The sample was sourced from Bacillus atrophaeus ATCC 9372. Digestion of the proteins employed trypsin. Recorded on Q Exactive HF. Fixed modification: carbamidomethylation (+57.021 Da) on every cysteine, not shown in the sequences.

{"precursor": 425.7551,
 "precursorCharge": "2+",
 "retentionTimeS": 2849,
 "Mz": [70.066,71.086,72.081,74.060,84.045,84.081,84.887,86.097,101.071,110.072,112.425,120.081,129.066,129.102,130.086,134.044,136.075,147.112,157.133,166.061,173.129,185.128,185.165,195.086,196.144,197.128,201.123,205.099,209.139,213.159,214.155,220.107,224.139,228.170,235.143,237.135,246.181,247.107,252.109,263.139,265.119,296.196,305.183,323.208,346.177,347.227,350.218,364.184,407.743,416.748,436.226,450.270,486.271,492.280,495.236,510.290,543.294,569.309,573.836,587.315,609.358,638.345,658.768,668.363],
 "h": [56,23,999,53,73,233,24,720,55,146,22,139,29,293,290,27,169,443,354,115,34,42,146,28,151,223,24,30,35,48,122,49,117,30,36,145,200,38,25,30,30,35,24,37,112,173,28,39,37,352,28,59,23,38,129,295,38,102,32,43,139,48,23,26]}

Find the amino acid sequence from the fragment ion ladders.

Charge 2+ and m/z 425.7551 put the neutral mass of the precursor at 849.496 Da.

y ladder, read from the C-terminal end, beginning with water plus a proton (19.018):
y1 147.112: +128.094 = K
y2 246.181: +99.069 = V
y3 347.227: +101.046 = T
y4 510.290: +163.063 = Y
y5 609.358: +99.068 = V
Last y ion to MH+: 241.14 = a mass that would fit L/I + Q

Together the steps give [gap 241.14]VYTVK, with each open stretch written as its mass.

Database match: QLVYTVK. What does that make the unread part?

QL accounts for the 241.14 gap (calc. 241.143).
The whole peptide comes to 849.496 Da, against 849.496 measured.

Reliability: almost certain, 99%
Peak assignments:
| m/z | ion |
|---|---|
| 147.112 | y_1 |
| 246.181 | y_2 |
| 347.227 | y_3 |
| 510.290 | y_4 |
| 609.358 | y_5 |
| 305.183 | y_5²⁺ |
| 129.102 | y_1-H2O |
| 130.086 | y_1-NH3 |
| 228.170 | y_2-H2O |
| 492.280 | y_4-H2O |
| 224.139 | b_2-H2O |
| 323.208 | b_3-H2O |
| 486.271 | b_4-H2O |
| 587.315 | b_5-H2O |
| 101.071 | a_1 |
| 214.155 | a_2 |
| 416.748 | prec-H2O²⁺ |
| 173.129 | int. TV-CO |
| 185.165 | int. LV-CO |
| 201.123 | int. TV |
| 213.159 | int. LV |
| 235.143 | int. VY-CO |
| 247.107 | int. YT-H2O |
| 263.139 | int. VY |
| 265.119 | int. YT |
| 346.177 | int. VYT-H2O |
| 364.184 | int. VYT |
| 72.081 | immonium V |
| 74.060 | immonium T |
| 84.045 | immonium Q-NH3 |
| 84.081 | immonium K-NH3 |
| 86.097 | immonium L/I |
| 136.075 | immonium Y |